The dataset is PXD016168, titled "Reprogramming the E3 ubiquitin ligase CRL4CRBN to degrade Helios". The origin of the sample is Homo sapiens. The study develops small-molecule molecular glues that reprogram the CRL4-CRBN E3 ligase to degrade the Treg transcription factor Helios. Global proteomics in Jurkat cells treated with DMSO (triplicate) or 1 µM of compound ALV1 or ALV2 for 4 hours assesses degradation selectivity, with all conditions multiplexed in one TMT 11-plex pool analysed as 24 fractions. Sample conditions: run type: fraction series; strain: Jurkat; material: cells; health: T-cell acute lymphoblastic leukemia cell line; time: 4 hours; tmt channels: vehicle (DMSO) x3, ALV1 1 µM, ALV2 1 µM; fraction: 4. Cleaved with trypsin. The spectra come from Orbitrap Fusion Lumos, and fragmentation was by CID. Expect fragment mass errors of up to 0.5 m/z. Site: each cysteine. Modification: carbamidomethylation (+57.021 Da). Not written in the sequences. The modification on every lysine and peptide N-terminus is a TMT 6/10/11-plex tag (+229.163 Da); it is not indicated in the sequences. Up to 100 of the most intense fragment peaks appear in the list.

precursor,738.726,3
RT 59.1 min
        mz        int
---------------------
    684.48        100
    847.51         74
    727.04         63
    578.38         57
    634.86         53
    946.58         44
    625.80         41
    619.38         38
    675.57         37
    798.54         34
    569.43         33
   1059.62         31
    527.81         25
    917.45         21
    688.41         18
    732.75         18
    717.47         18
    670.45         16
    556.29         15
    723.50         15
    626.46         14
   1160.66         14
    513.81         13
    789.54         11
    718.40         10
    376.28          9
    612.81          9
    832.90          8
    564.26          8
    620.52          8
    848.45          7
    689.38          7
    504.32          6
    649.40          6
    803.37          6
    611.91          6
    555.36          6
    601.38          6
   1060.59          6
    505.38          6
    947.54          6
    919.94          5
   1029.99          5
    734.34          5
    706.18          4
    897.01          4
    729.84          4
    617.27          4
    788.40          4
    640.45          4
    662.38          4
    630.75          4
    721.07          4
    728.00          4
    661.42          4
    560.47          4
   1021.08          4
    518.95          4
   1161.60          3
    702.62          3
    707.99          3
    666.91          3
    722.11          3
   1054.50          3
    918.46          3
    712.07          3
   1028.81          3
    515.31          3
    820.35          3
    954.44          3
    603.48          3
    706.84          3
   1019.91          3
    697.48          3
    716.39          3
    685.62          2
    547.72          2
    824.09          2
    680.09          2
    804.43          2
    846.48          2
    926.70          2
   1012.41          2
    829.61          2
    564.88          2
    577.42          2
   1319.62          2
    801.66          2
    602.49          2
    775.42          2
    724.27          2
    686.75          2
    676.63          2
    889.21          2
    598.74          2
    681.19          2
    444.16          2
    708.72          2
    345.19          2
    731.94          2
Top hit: DVACGANHTLVLDS[Formyl]QK - fairly confident
Elemental formula: C88[13C]8H158N24[15N]2O31S | Theoretical neutral mass: 2213.1516 Da | Backbone bonds with an ion: 12 of 15 | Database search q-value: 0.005 | Order not shown by the fragments: V2-A3, C4-A6
Ion assignments: b1 (345.19) | y1 (376.28) | y2 (504.32) | b3 (515.31) | b8(2+) (527.81) | b9-H2O(2+) (569.43) | b9(2+) (578.38) | y3-H2O (601.38) | y3-H2O iso1 (602.49) | y3 (619.38) | y3 iso1 (620.52) | b10-H2O(2+) (625.80) | b10(2+) (634.86) | y9(2+) (649.40) | b11(2+) (684.48) | y4-H2O (716.39) | y4-NH3 (717.47) | y4-NH3 iso1 (718.40) | y4 (734.34) | b13-H2O(2+) (789.54) | b13(2+) (798.54) | b6 (803.37) | b6 iso1 (804.43) | y5 (847.51) | y5 iso1 (848.45) | b7 (917.45) | b7 iso1 (918.46) | b15(2+) (919.94) | y6 (946.58) | y6 iso1 (947.54) | b8 (1054.50) | y7 (1059.62) | y7 iso1 (1060.59) | y8 (1160.66) | y8 iso1 (1161.60)